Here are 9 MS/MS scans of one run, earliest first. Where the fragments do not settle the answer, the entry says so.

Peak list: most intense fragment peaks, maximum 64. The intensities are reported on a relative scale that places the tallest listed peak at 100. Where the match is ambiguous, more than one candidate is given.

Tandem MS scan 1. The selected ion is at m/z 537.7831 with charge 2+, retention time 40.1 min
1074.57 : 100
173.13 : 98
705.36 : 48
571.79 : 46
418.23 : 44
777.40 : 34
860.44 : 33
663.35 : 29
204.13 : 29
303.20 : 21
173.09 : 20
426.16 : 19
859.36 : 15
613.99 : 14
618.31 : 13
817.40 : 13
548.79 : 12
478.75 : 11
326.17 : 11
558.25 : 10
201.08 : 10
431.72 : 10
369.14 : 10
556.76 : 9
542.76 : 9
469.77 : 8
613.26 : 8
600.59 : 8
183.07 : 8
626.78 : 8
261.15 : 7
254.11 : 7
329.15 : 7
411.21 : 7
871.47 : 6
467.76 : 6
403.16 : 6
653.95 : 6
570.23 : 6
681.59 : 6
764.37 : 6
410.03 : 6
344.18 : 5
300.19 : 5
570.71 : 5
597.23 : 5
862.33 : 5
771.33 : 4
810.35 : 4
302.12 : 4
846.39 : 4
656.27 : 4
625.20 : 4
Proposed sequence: LTELVEENK (0.90)
Share of listed intensity explained: 20%
Organism: Cuniculiplasma divulgatum
Annotation: 261.15 = y2, 618.31 = y5, 860.44 = y7, 344.18 = b3, 326.17 = b3-H2O, 1074.57 = parent

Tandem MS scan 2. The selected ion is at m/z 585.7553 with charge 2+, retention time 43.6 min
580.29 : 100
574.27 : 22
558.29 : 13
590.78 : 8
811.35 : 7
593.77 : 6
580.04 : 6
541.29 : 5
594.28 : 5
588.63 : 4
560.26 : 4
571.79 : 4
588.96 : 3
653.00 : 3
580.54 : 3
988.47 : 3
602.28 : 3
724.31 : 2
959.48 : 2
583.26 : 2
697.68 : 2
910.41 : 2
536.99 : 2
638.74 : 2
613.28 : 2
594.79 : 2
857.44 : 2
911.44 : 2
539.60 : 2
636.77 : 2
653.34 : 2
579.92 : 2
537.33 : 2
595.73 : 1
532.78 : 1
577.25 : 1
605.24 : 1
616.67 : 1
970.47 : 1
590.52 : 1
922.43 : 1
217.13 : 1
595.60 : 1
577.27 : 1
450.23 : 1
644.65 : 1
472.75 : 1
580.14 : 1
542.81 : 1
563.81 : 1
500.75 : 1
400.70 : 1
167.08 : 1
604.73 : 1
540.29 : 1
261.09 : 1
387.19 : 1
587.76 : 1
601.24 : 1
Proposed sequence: EMVSGFDEEK (0.90)
Share of listed intensity explained: 5%
Annotation: 724.31 = y6, 811.35 = y7, 910.41 = y8, 261.09 = b2, 387.19 = y3-H2O

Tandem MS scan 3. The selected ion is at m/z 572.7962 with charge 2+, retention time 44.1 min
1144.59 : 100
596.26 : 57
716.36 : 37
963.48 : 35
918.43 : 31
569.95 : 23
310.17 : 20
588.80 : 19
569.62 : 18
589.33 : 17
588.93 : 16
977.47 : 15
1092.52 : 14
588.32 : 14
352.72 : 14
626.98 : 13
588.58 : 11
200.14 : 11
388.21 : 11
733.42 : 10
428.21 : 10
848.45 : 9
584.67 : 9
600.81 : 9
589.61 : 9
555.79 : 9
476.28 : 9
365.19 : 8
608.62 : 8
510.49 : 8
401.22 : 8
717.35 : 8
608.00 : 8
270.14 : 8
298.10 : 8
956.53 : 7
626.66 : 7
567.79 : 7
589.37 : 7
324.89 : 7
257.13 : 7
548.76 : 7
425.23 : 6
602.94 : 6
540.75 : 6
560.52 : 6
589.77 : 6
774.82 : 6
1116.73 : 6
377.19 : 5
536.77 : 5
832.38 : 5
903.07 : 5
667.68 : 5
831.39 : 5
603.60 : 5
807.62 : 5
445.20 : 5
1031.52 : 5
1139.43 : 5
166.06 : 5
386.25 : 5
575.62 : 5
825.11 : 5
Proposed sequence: ILSDPEISDR (0.90)
Share of listed intensity explained: 23%
Organism: Cuniculiplasma divulgatum
Annotation: 716.36 = y6, 831.39 = y7, 918.43 = y8, 1031.52 = y9, 1144.59 = parent

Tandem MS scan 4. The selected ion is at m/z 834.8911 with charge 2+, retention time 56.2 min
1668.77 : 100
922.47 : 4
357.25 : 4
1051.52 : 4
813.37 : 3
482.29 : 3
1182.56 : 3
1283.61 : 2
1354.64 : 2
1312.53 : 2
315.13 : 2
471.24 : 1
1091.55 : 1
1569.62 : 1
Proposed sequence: ANEATMEGYDVMPIK (0.90)
Share of listed intensity explained: 90%
Organism: Cuniculiplasma divulgatum
Annotation: 922.47 = y8, 1051.52 = y9, 1182.56 = y10, 1283.61 = y11, 1354.64 = y12, 315.13 = b3, 1312.53 = b12, 1668.77 = parent

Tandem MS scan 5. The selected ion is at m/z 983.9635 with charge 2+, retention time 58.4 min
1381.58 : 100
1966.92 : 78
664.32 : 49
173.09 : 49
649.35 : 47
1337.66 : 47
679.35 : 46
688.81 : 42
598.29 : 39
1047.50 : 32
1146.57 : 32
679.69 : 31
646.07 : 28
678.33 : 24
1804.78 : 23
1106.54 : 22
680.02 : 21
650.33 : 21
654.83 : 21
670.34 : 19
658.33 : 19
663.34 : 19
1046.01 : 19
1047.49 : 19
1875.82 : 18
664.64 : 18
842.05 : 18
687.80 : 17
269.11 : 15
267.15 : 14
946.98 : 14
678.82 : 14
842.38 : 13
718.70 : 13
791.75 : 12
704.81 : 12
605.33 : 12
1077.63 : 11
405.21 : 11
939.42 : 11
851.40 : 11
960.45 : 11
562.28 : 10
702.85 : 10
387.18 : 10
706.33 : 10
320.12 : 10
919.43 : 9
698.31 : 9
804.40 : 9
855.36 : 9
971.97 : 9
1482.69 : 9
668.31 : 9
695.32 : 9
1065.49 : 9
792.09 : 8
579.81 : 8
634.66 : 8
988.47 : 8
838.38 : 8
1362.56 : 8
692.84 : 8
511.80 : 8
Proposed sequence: IAEATDGYVGADLENLC[Carbamidomethyl]R (0.90)
Share of listed intensity explained: 12%
Organism: Cuniculiplasma divulgatum
Annotation: 562.28 = y4, 804.40 = y6, 919.43 = y7, 1047.49 = y9, 1146.57 = y10, 1966.92 = parent

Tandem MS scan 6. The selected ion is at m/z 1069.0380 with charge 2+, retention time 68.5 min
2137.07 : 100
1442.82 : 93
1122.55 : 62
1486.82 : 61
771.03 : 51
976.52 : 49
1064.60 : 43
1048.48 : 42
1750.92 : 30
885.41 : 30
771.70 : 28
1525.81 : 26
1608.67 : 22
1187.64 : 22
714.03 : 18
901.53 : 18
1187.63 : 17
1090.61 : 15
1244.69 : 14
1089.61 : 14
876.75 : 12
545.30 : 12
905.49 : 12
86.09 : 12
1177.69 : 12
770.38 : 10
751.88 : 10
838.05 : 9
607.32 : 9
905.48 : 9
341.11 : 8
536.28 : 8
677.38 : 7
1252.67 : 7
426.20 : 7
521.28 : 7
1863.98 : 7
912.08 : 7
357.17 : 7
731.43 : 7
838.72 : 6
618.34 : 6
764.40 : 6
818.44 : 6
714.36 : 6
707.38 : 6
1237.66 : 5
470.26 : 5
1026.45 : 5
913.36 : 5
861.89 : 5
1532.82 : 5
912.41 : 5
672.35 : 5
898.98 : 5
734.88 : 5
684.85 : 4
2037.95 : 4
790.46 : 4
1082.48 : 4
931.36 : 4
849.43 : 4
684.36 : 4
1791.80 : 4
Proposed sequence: VANHVGVIDALYDYANFQK (0.99)
Share of listed intensity explained: 32%
Organism: Cuniculiplasma divulgatum
Annotation: 536.28 = y4, 607.32 = y5, 770.38 = y6, 885.41 = y7, 1048.48 = y8, 521.28 = b5, 677.38 = b7, 790.46 = b8, 905.48 = b9, 976.52 = b10, 1089.61 = b11, 545.30 = b11++, 1252.67 = b12, 684.36 = b13++, 849.43 = b16-H2O++, 2137.07 = parent, 1090.61 = b11 isotope

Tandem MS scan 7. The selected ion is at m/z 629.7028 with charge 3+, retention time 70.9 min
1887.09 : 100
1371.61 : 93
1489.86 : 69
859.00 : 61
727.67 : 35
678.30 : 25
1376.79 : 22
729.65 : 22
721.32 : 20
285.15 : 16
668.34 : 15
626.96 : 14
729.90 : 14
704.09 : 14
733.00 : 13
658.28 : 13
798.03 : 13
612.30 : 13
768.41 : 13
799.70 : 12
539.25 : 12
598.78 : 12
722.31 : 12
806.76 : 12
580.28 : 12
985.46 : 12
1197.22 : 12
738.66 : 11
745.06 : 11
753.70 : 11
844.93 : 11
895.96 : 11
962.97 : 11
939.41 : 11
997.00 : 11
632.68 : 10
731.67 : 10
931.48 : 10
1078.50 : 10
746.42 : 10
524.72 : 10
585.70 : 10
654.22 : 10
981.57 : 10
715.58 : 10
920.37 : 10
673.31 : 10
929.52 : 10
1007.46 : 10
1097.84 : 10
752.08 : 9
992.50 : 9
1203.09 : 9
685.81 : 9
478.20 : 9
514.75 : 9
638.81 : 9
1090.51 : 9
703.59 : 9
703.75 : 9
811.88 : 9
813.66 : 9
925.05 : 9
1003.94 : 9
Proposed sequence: AVNILQSISFIEKPTVK (0.90)
Share of listed intensity explained: 26%
Annotation: 1376.79 = y12, 1489.86 = y13, 859.00 = y15++, 285.15 = b3, 1887.09 = parent

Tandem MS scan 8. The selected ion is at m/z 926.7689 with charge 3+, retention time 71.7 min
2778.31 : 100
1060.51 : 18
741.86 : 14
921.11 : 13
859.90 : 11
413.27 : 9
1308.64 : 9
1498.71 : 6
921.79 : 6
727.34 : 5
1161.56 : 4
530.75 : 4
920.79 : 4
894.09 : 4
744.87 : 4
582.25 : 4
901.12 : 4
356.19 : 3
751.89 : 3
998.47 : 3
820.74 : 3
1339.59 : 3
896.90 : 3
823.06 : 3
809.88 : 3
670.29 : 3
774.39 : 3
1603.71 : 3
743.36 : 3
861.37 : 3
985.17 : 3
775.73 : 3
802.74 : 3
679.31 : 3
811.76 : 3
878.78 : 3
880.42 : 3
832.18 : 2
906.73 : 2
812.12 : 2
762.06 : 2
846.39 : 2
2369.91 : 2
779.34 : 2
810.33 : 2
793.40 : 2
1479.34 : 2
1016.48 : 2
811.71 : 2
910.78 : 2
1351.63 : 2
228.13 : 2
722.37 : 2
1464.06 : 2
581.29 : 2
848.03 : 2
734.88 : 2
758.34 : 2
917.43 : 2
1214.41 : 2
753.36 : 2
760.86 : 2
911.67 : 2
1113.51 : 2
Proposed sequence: DHSEIPVYADETIFTPQDVSEVMR (0.60)
Annotation: 1060.51 = y9, 1161.56 = y10, 581.29 = y10++, 1308.64 = y11, 582.25 = b5, 679.31 = b6, 859.90 = b15++, 1339.59 = b12-H2O, 670.29 = b12-H2O++, 2778.31 = parent

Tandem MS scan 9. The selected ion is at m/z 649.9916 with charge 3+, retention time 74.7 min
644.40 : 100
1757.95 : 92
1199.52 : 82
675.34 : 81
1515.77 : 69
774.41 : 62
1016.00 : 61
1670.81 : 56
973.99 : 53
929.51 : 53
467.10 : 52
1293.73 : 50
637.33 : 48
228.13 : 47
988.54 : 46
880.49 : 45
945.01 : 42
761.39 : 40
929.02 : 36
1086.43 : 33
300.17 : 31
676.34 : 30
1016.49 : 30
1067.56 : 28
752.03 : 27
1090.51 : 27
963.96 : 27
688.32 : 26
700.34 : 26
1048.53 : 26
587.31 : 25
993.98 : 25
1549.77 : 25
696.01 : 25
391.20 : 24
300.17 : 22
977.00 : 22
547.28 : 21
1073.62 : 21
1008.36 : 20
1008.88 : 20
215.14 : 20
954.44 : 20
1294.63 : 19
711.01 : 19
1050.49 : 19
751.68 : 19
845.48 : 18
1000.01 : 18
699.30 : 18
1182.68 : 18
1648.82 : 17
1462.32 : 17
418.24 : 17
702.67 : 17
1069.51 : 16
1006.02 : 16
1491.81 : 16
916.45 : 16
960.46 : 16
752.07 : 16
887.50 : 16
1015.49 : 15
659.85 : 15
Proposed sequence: IWVDMDSLTLVQEAATR (0.90)
Share of listed intensity explained: 16%
Organism: Cuniculiplasma divulgatum
Annotation: 418.24 = y4, 547.28 = y5, 675.34 = y6, 774.41 = y7, 887.50 = y8, 988.54 = y9, 1549.77 = y14, 1648.82 = y15, 300.17 = b2, 960.46 = b8

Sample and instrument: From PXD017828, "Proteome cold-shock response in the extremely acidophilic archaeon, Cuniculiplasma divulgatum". The sample under study is from Cuniculiplasma divulgatum. Conditions of this sample: strain: S5 (JCM 30642T); material: cells; medium: modified DSMZ medium 88. Peptides were produced with trypsin as the protease.